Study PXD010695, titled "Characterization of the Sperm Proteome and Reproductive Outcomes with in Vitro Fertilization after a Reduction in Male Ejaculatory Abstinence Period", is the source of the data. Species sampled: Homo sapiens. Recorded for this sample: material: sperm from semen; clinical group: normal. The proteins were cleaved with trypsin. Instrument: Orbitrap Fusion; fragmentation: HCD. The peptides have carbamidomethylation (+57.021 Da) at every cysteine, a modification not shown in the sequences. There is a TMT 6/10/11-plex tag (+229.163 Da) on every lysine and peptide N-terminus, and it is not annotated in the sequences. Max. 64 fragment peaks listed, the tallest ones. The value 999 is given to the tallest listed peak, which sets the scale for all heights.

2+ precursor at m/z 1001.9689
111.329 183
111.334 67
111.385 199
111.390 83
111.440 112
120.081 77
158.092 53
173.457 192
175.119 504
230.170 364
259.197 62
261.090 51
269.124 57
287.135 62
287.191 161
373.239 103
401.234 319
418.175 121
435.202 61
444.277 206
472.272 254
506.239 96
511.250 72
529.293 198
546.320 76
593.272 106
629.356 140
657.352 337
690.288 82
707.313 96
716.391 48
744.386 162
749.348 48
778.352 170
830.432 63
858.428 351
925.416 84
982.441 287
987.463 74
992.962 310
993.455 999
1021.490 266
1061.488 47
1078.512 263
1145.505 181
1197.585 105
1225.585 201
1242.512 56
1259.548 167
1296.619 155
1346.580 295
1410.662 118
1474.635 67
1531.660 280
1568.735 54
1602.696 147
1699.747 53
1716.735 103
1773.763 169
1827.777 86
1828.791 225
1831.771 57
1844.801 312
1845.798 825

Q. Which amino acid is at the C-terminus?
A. Arginine, written R.

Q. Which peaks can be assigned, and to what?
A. {"y_1": 175.119, "y_3": 435.202, "y_4": 506.239, "y_5": 593.272, "y_6": 707.313, "y_7": 778.352, "y_8": 925.416, "y_9": 982.441, "y_10": 1145.505, "y_11": 1259.548, "y_12": 1346.580, "y_13": 1474.635, "y_14": 1531.660, "y_15": 1602.696, "y_16": 1716.735, "b_1": 287.191, "b_2": 401.234, "b_3": 472.272, "b_4": 529.293, "b_5": 657.352, "b_6": 744.386, "b_7": 858.428, "b_8": 1021.490, "b_9": 1078.512, "b_10": 1225.585, "b_11": 1296.619, "b_12": 1410.662, "b_14": 1568.735, "y_1-NH3": 158.092, "y_2-NH3": 287.135, "y_3-NH3": 418.175, "y_6-NH3": 690.288, "y_11-NH3": 1242.512, "b_9-NH3": 1061.488, "a_1": 259.197, "a_2": 373.239, "a_3": 444.277, "a_5": 629.356, "a_6": 716.391, "a_7": 830.432, "a_10": 1197.585, "precursor-H2O 2+": 992.962, "precursor-NH3 2+": 993.455, "internal ME": 261.090, "Imm-F": 120.081, "whole tag": 230.170}

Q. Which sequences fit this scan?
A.
  GNAGQSNYGFANSAMER | confident

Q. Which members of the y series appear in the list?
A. y1, y3, y4, y5, y6, y7, y8, y9, y10, y11, y12, y13, y14, y15 and y16.